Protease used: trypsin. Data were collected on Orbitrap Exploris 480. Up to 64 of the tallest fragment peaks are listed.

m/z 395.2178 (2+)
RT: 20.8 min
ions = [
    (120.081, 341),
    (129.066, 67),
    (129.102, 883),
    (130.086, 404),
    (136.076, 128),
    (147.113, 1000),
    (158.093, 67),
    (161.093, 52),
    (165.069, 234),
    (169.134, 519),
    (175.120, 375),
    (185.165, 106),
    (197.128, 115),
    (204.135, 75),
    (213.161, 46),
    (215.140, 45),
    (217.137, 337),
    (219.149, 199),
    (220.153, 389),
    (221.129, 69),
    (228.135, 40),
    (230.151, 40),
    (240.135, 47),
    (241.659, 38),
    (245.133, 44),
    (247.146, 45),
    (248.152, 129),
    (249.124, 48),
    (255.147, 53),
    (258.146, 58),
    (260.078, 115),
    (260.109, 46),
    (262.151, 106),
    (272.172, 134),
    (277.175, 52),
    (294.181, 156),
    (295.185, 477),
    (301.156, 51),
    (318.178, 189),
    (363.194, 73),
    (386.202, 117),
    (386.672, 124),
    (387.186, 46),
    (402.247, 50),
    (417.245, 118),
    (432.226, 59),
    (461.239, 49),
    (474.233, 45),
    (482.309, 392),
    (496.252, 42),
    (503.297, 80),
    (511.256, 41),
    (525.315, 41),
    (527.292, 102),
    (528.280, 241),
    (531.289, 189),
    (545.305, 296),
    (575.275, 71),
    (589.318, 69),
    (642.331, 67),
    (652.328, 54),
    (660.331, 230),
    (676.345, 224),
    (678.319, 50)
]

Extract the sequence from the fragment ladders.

The neutral mass of the precursor (m/z 395.2178, 2+) is 788.421 Da.

y series, read from the C-terminus, starting from water plus a proton (19.018):
y1 147.113: +128.095 = K
y2 204.135: +57.022 = G
y3 318.178: +114.043 = N
y4 417.245: +99.067 = V
y5 545.305: +128.060 = Q
y6 676.345: +131.040 = M
From the last y ion up to MH+: 113.08 = L/I

Matched to LMQVNGK, 788.421 Da calc. The ladders do not distinguish L from I.

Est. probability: 99%
Assignments: y1 = 147.11, y2 = 204.14, y3 = 318.18, y4 = 417.25, y5 = 545.31, y6 = 676.35, b2 = 245.13, y1-18 = 129.10, y1-17 = 130.09, y5-17 = 528.28, a2 = 217.14